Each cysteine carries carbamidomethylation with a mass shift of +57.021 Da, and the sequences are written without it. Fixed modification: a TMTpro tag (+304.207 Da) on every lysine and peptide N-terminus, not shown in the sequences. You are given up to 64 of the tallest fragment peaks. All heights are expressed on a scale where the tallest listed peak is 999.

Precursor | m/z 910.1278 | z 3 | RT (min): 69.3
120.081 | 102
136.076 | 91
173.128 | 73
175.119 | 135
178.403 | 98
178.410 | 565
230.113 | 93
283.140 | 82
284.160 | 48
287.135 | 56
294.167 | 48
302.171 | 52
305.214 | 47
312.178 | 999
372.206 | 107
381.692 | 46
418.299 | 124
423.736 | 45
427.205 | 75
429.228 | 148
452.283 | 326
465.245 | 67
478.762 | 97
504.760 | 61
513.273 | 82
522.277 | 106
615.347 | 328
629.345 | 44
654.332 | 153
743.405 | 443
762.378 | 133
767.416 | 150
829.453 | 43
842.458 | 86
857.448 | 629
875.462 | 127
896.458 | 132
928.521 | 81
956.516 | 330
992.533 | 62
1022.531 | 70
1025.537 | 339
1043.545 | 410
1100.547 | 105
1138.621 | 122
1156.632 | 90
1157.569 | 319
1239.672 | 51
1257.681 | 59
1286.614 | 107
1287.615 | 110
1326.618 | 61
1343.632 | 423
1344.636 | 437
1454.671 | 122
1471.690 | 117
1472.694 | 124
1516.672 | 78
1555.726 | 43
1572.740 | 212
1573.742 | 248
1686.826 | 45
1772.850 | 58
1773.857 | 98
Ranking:
  FYQNVSITQGEGGFEINLDHR 99%
Mods: only the fixed ones; Matched intensity: 78%; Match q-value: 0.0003; Protein's organism: Homo sapiens; Order not fixed by the main ion series: G13-F14, N17-L18
Ions assigned: 175.119 = y1, 312.178 = y2, 427.205 = y3, 654.332 = y5, 767.416 = y6, 896.458 = y7, 1100.547 = y9, 1157.569 = y10, 1286.614 = y11, 1343.632 = y12, 1471.690 = y13, 1572.740 = y14, 1772.850 = y16, 452.283 = b1, 615.347 = b2, 743.405 = b3, 857.448 = b4, 956.516 = b5, 1043.545 = b6, 1156.632 = b7, 1257.681 = b8, 294.167 = y2-18, 522.277 = y4-18, 1326.618 = y12-17, 1454.671 = y13-17, 1555.726 = y14-17, 1025.537 = b6-18, 1138.621 = b7-18, 1239.672 = b8-18, 829.453 = a4, 928.521 = a5, 230.113 = internal TQ, 284.160 = internal SIT-18, 287.135 = internal TQG, 302.171 = internal SIT, 120.081 = immonium F, 136.076 = immonium Y, 305.214 = tag ion, 1287.615 = y11 13C, 1344.636 = y12 13C, 1472.694 = y13 13C, 1573.742 = y14 13C, 1773.857 = y16 13C

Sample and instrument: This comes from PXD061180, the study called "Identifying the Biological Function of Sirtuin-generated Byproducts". Source species: Homo sapiens. Conditions of this sample: strain: HCT116; material: cell lysate; extract: soluble fraction after 48-58 °C heat gradient; multiplexed treatments: water control, O-acetyl-ADP-ribose, ADP-ribose, nicotinamide, NAD, AMP (1 mM each). The protease here was trypsin. Instrument: Orbitrap Fusion Lumos (fragmentation by HCD).